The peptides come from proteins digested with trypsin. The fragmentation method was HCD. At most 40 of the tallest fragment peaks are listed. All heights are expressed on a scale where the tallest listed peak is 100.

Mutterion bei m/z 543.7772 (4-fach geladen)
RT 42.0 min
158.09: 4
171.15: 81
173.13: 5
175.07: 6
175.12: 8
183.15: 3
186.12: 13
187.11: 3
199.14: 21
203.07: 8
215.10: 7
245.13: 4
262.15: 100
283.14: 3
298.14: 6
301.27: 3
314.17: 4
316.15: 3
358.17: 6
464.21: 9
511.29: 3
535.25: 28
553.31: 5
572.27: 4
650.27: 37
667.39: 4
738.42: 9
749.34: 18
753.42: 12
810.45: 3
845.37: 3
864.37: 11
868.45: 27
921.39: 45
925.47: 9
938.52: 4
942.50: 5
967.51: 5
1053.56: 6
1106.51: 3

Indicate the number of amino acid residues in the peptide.
21 residues.

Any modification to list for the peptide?
Nope.

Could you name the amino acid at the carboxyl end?
Arginine (R).

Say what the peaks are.
175.12 is y1 +R, 262.15 is y2 +S, 464.21 is y4 +SD, 535.25 is y5 +A, 650.27 is y6 +D, 749.34 is y7 +V, 864.37 is y8 +D, 921.39 is y9 +G, 1106.51 is y11 +GK, 199.14 is b2 +VV, 314.17 is b3 +D, 158.09 is y1-NH3, 245.13 is y2-NH3, 171.15 is a2, 175.07 is internal-DS-CO, 186.12 is internal-GK, 187.11 is internal-VD-CO, 203.07 is internal-DS, 215.10 is internal-VD, 298.14 is internal-DSL-H2O, 316.15 is internal-DSL, 358.17 is internal-DGKG, 511.29 is internal-PIDGK

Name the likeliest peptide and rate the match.
#1 VVDSLARPIDGKGDVDASDSR 99%

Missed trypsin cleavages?
Yes, 1: after K12.